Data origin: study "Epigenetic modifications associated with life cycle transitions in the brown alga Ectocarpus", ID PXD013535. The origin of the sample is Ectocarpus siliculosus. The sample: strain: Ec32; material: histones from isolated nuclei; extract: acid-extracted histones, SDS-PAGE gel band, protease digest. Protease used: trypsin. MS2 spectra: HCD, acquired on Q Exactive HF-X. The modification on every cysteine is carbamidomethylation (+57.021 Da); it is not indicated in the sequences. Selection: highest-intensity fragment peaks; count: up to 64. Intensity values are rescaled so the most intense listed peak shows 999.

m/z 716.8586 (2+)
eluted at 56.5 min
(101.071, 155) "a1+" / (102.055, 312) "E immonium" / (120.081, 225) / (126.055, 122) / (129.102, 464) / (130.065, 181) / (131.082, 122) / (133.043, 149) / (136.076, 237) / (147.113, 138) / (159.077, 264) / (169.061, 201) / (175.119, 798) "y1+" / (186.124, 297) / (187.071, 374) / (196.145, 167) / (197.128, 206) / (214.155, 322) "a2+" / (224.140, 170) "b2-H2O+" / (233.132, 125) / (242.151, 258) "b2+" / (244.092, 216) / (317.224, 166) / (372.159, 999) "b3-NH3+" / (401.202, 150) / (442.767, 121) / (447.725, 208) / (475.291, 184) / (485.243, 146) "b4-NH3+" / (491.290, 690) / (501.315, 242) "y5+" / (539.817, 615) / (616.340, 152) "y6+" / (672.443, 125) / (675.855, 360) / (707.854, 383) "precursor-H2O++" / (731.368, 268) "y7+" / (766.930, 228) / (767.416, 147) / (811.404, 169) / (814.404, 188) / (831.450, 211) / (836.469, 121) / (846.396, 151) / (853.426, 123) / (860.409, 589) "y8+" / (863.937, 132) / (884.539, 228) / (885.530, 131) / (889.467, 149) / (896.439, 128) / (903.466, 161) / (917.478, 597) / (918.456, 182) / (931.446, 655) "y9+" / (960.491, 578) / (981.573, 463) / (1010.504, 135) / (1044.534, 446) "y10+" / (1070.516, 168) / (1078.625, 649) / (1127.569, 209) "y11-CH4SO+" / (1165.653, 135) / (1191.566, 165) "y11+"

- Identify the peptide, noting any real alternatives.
  QLM[Oxidation]LAEDDLAAAR (prob. 99%)
Likely co-fragmented peptide: SAGKPAGGGGATASPPPDLLASIR (3+), giving 159.077 (b2+); 672.443 (y6+); 811.404 (b11+); 981.573 (y9+); 1070.516 (b14+); 1078.625 (y10+); 1165.653 (y11+)